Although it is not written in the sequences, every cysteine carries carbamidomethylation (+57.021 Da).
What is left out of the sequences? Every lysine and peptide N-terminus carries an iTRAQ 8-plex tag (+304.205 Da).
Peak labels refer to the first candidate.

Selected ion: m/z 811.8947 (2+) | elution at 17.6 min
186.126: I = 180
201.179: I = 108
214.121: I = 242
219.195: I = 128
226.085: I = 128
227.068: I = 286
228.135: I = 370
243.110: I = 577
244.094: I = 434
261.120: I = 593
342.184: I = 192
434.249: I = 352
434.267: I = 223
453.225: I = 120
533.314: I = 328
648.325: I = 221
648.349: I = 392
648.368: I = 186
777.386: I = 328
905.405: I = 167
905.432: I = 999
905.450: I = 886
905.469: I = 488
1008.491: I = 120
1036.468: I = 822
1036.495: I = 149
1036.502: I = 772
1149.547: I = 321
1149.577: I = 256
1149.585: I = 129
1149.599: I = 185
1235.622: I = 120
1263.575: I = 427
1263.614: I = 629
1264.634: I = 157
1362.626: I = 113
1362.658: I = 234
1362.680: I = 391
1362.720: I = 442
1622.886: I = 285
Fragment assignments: y2 +QN at 261.120; b1 +E at 434.249; b2 +V at 533.314; b3 +D at 648.349; b4 +E at 777.386; b5 +Q at 905.450; b6 +M at 1036.495; b7 +I at 1149.577; b8 +N at 1263.614; b9 +V at 1362.680; y2-H2O at 243.110; y2-NH3 at 244.094; a6 at 1008.491; a8 at 1235.622
Proposed peptide: EVDEQMINVQN (50%); EVDEQMLNVQN (50%)
The sequence fits with Ile and with Leu.

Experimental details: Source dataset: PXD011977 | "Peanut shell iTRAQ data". The sample was obtained from Arachis hypogaea. Conditions of this sample: run type: fraction series; material: shell; extract: high-pH reversed-phase peptide fraction; itraq channels: mixed treatment conditions. The sample was digested using trypsin. Instrument | TripleTOF 5600.